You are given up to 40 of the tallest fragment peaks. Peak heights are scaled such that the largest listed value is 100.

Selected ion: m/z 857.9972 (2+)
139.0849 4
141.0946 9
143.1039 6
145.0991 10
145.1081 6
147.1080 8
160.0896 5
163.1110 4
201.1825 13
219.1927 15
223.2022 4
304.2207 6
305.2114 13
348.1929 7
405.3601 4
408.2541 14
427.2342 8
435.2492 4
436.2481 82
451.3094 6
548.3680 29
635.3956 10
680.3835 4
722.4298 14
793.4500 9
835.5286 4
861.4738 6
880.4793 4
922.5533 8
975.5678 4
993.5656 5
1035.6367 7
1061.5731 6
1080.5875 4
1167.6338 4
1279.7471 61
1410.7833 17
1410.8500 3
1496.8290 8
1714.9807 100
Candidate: (+304.21)-MPFLSISSPK(+304.21) - 99%
PTMs: an iTRAQ 8-plex tag on the N-terminus and an iTRAQ 8-plex tag on K10 | Elemental formula: C65[13C]14H131N17[15N]2O20S | Theoretical neutral mass: 1713.9949 Da | Mass error: -8.8 ppm | Intensity explained: 71% | Cleavages seen: 8 of 9 | Protein: AHNAK nucleoprotein (Ahnak, E9Q616) | Position in protein: 3133-3142 | Taxon: Mus musculus | Neutral mass: 1713.980 Da
Fragment ions: 451.3094 [y1], 548.3680 [y2], 635.3956 [y3], 722.4298 [y4], 835.5286 [y5], 922.5533 [y6], 1035.6367 [y7], 1279.7471 [y9], 436.2481 [b1], 680.3835 [b3], 793.4500 [b4], 880.4793 [b5], 993.5656 [b6], 1080.5875 [b7], 1167.6338 [b8], 975.5678 [b6-H2O], 408.2541 [a1], 1714.9807 [prec], 305.2114 [intact tag]

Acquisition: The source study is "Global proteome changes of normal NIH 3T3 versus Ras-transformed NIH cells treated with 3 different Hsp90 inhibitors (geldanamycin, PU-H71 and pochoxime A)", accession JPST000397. Origin (species): Mus musculus. The sample: material: cultured fibroblast cells; time: 24 h treatment; medium: DMEM with 10% fetal bovine serum; mixed in run: normal NIH-3T3 and Ras-transformed NIH-3T3 cells treated with vehicle (DMSO), geldanamycin, PU-H71 or pochoxime A. The digest was prepared with trypsin. Acquisition was done on TripleTOF 5600.